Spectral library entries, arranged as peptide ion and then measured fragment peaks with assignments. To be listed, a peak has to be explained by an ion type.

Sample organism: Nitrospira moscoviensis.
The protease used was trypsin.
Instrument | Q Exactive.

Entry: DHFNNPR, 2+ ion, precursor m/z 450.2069
[70.066:17] immonium P
[88.039:2] a1
[110.071:56] immonium H
[112.087:5] immonium R-NH3
[120.080:8] immonium F
[158.092:5] y1-NH3
[175.118:14] y1
[225.097:39] a2
[235.081:23] b2-H2O
[253.092:100] b2
[255.144:23] y2-NH3
[257.139:4] int(HF-CO)
[262.117:5] int(FN)
[272.170:18] y2
[285.132:4] int(HF)
[369.187:8] y3-NH3
[382.146:4] b3-H2O
[386.212:7] y3
[392.693:25] y6 2+
[400.159:7] b3
[441.203:8] precursor-H2O 2+
[441.698:5] precursor-NH3 2+
[483.227:5] y4-NH3
[500.255:40] y4
[647.322:79] y5
Probability correct: 0.99

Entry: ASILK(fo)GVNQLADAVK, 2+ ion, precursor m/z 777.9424
[129.102:15] y1-H2O
[130.086:11] y1-NH3
[147.112:22] y1
[159.075:9] b2
[173.127:9] int(SI-CO)
[187.070:4] int(AD)
[199.180:13] int(IL-CO)
[201.122:9] int(SI)
[214.117:10] int(K(fo)G)
[227.174:7] int(IL)
[243.108:14] int(NQ)
[244.165:4] a3
[246.180:9] y2
[254.148:100] b3-H2O
[258.107:7] int(ADA)
[270.180:33] int(LK(fo))
[272.159:49] b3
[296.194:5] int(SIL-H2O)
[313.186:6] int(K(fo)GV)
[314.207:5] int(SIL)
[317.216:18] y3
[327.200:9] int(LK(fo)G)
[356.190:8] int(NQL)
[357.247:9] a4
[367.232:4] b4-H2O
[383.266:5] int(ILK(fo))
[385.243:13] b4
[426.270:5] int(LK(fo)GV)
[427.227:7] int(K(fo)GVN)
[432.243:21] y4
[503.279:25] y5
[616.363:15] y6
[727.400:5] y7-NH3
[744.422:7] y7
[858.463:29] y8
[957.529:9] y9
[997.533:4] y10-NH3
[1014.552:74] y10
[1170.641:35] y11
[1283.725:13] y12
Probability correct: 0.90